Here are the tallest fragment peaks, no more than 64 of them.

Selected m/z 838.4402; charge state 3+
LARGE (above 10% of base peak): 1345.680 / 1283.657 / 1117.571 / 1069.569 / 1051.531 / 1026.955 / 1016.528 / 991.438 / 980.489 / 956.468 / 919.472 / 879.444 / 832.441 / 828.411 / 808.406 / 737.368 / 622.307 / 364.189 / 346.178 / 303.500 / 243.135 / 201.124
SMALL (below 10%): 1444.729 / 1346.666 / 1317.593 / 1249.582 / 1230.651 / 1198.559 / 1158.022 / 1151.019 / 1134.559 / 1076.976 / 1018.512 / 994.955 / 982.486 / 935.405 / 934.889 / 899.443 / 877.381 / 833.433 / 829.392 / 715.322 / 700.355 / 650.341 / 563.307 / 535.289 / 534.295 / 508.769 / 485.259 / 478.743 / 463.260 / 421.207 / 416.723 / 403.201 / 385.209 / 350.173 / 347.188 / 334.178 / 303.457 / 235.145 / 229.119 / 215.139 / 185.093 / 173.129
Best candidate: LELESQQAGIVDITPSPLSSTAEK
Certainty: very high
Modified residues: none
Matched intensity: 52%
Taxon: Drosophila melanogaster
Labelled peaks: 173.129 [internal-LS-CO], 185.093 [internal-PS], 201.124 [internal-LS], 215.139 [a2], 229.119 [internal-DI], 243.135 [b2], 347.188 [y3], 385.209 [internal-GIVD], 416.723 [y8^2], 485.259 [b4], 508.769 [y10^2], 622.307 [y6], 700.355 [b6], 828.411 [b7], 832.441 [y8], 899.443 [b8], 919.472 [y9], 956.468 [b9], 1016.528 [y10], 1051.531 [b10-H2O], 1069.569 [b10], 1117.571 [y11], 1230.651 [y12], 1283.657 [b12], 1345.680 [y13], 1444.729 [y14]

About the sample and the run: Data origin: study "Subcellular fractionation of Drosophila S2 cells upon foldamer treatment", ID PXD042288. Species sampled: Drosophila melanogaster. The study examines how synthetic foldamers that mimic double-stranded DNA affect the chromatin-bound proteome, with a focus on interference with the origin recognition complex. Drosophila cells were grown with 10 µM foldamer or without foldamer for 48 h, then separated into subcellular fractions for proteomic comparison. Experimental condition: material: cultured cells; medium: Schneider's Drosophila medium; time: 48 h. Digested with trypsin. Setup: Q Exactive HF, HCD.